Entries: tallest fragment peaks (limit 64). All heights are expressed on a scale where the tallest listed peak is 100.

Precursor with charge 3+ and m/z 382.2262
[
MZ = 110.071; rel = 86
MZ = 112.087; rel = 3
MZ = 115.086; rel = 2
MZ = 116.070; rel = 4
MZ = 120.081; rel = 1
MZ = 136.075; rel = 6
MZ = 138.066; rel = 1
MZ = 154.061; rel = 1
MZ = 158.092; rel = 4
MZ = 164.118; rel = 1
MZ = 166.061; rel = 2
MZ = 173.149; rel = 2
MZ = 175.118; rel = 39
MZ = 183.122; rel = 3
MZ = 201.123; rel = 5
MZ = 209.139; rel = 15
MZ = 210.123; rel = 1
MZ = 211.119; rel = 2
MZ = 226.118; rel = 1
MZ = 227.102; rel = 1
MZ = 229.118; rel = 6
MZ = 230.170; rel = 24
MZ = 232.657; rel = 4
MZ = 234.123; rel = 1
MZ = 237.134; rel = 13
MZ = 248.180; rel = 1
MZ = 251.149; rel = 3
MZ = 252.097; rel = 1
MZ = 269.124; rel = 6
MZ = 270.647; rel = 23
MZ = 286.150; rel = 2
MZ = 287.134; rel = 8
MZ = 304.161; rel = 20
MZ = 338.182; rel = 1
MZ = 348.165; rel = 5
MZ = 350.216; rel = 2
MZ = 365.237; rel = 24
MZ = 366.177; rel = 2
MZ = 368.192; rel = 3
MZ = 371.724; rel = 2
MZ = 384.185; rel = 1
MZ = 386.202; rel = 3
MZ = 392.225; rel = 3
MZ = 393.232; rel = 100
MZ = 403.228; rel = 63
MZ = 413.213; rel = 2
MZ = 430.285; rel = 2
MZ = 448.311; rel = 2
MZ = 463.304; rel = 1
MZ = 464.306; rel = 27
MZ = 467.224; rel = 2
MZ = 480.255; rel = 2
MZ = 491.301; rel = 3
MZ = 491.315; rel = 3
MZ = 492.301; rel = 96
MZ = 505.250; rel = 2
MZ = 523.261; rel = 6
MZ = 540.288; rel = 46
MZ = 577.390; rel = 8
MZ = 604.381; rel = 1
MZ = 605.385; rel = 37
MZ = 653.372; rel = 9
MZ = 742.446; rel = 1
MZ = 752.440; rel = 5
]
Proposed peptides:
  [+229.1629]-YVIHVER	99%
Formula: C50[13C]4H86N13[15N]O13 | Calculated monoisotopic mass: 1143.6603 Da | Share of listed intensity explained: 91% | From protein: 60S ribosomal protein L26-like protein (CTHT_0007360, G0RYN9) | Position in protein: 77-83 | Taxon: Chaetomium thermophilum | Order taken from the database: none
Fragment ions:
175.118 y1
304.161 y2
403.228 y3
540.288 y4
270.647 y4++
653.372 y5
752.440 y6
393.232 b1
492.301 b2
605.385 b3
742.446 b4
371.724 b4++
158.092 y1-NH3
286.150 y2-H2O
287.134 y2-NH3
386.202 y3-NH3
523.261 y4-NH3
365.237 a1
464.306 a2
577.390 a3
201.123 int VE-CO
209.139 int HV-CO
229.118 int VE
237.134 int HV
251.149 int IH
348.165 int HVE-H2O
350.216 int VIH
366.177 int HVE
110.071 immonium H
112.087 immonium R-NH3
136.075 immonium Y
230.170 whole tag

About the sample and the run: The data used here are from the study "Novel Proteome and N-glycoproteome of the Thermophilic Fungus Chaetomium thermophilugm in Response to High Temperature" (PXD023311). Source species: Thermochaetoides thermophila. Experimental condition: strain: CGMCC 3.17990; material: mycelium; medium: CCM medium; time: 3 days growth; temperature: 30, 50 and 55 °C mixed in one TMT set; fraction: 8. The peptides come from proteins digested with trypsin. Acquired on Q Exactive Plus with HCD.